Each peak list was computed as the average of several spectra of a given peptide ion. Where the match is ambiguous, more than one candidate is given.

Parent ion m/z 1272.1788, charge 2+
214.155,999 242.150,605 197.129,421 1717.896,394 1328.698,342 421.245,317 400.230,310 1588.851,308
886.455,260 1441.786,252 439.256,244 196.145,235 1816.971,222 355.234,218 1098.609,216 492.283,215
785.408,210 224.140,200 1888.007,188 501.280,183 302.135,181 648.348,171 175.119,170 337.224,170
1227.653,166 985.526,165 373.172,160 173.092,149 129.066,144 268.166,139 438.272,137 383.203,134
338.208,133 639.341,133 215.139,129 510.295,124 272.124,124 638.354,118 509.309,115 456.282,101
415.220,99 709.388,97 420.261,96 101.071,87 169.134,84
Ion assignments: 175.12 -> y1; 400.23 -> y3; 501.28 -> y4; 648.35 -> y5; 785.41 -> y6; 886.46 -> y7; 985.53 -> y8; 1098.61 -> y9; 1227.65 -> y10; 1328.70 -> y11; 1441.79 -> y12; 1588.85 -> y13; 1717.90 -> y14; 1816.97 -> y15; 1888.01 -> y16; 242.15 -> b2; 355.23 -> b3; 456.28 -> b4; 383.20 -> y3-NH3; 224.14 -> b2-H2O; 337.22 -> b3-H2O; 338.21 -> b3-NH3; 438.27 -> b4-H2O; 439.26 -> b4-NH3; 509.31 -> b5-H2O; 510.30 -> b5-NH3; 638.35 -> b6-H2O; 639.34 -> b6-NH3; 709.39 -> b7-H2O; 101.07 -> a1; 214.16 -> a2; 173.09 -> int. TA; 197.13 -> int. LT-H2O; 215.14 -> int. LT; 272.12 -> int. AEA; 302.14 -> int. TAE; 373.17 -> int. TAEA; 415.22 -> int. LTAE
Proposed peptides:
1) QILTAEAVEFLTELVTHFTPQR (confidence 99%)
PTMs: none; Calculated monoisotopic mass: 2542.3431 Da; Matched intensity: 87%; Protein match: Malate synthase A (aceB, P08997); Position in protein: 23-44; Species: Escherichia coli

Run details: The sample originates from Escherichia coli. Fragmentation technique: HCD.